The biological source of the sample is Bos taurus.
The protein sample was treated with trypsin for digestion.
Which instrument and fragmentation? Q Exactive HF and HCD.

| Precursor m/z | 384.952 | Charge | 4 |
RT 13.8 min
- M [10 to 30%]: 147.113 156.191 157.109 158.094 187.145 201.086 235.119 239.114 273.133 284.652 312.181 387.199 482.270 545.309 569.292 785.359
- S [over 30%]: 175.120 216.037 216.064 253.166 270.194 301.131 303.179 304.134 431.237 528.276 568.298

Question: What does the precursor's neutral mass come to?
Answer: Applying (m/z − 1.00728) × 4 yields 1535.779 Da.

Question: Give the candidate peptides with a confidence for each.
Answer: LREEQEALHQQR (0.99)

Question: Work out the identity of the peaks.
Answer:
  431.237 y3
  568.298 y4
  175.120 y1
  253.166 b2-NH3
  303.179 y2
  528.276 b4
  270.194 b2
  284.652 y4^2
  157.109 y1-H2O
  158.094 y1-NH3
  201.086 int EA

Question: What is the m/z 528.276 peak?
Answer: The annotation at m/z 528.276 is b4, which stands for the first 4 residues (LREE), charge 1+.

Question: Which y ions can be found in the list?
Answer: y1, y2, y3 and y4.